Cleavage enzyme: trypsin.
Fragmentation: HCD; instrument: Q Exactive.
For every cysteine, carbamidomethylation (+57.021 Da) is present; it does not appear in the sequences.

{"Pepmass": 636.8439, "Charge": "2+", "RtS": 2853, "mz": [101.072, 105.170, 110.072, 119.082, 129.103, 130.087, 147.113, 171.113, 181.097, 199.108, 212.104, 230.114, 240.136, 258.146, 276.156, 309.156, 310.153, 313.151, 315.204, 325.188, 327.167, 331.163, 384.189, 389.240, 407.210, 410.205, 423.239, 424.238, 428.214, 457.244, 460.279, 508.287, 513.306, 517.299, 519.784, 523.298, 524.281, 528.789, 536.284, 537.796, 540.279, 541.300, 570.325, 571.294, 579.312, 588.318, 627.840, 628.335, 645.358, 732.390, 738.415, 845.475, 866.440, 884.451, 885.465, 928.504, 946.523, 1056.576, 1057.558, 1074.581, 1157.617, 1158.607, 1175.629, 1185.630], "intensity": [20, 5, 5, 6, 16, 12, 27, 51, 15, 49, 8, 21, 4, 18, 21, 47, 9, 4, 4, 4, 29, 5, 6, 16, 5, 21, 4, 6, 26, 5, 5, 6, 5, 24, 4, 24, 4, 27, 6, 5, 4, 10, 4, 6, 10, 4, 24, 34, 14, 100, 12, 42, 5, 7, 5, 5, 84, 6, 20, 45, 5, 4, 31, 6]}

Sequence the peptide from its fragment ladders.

Given a precursor m/z of 636.8439 and a charge of 2+, the neutral mass equals 1271.673 Da.

y ladder, read from the C-terminal end, beginning with water plus a proton (19.018):
y1 147.113: +128.095 = K
y2 276.156: +129.043 = E
y3 389.240: +113.084 = L/I
y4 460.279: +71.039 = A
y5 517.299: +57.020 = G
y6 645.358: +128.059 = Q
y7 732.390: +87.032 = S
y8 845.475: +113.085 = L/I
y9 946.523: +101.048 = T
y10 1074.581: +128.058 = Q
y11 1175.629: +101.048 = T
Mass difference, last y ion to MH+: 97.05 = P

The b ladder begins at 1.007 (a proton) and is read from the N-terminus:
b2 199.108: +198.101 = a gap that could be P + T
b3 327.167: +128.059 = Q
b4 428.214: +101.047 = T
b5 541.300: +113.086 = L/I
b6 628.335: +87.035 = S
b? 884.451: +256.116 = a mass that would fit Q + Q
Between the last b ion and the whole peptide (MH+ - H2O): 370.22 = a gap (residues unknown)

PTQTISQGAIEK matches; calculated mass 1271.672 Da. The mass differences alone cannot distinguish L from I.

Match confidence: 99%
Peak assignments: {"101.072": "Q immonium", "129.103": "y(1)-H2O", "130.087": "y(1)-NH3", "147.113": "y(1)", "171.113": "a(2)", "181.097": "b(2)-H2O", "199.108": "b(2)", "212.104": "int. TQ-H2O", "230.114": "int. TQ", "258.146": "y(2)-H2O", "276.156": "y(2)", "309.156": "b(3)-H2O", "313.151": "int. TQT-H2O", "327.167": "b(3)", "331.163": "int. TQT", "389.240": "y(3)", "410.205": "b(4)-H2O", "423.239": "y(8)^2", "428.214": "b(4)", "460.279": "y(4)", "513.306": "a(5)", "517.299": "y(5)", "528.789": "y(10)-H2O^2", "537.796": "y(10)^2", "541.300": "b(5)", "579.312": "y(11)-H2O^2", "588.318": "y(11)^2", "627.840": "p-H2O^2", "628.335": "b(6)", "645.358": "y(6)", "732.390": "y(7)", "845.475": "y(8)", "866.440": "b(9)-H2O", "884.451": "b(9)", "928.504": "y(9)-H2O", "946.523": "y(9)", "1056.576": "y(10)-H2O", "1057.558": "y(10)-NH3", "1074.581": "y(10)", "1157.617": "y(11)-H2O", "1158.607": "y(11)-NH3", "1175.629": "y(11)"}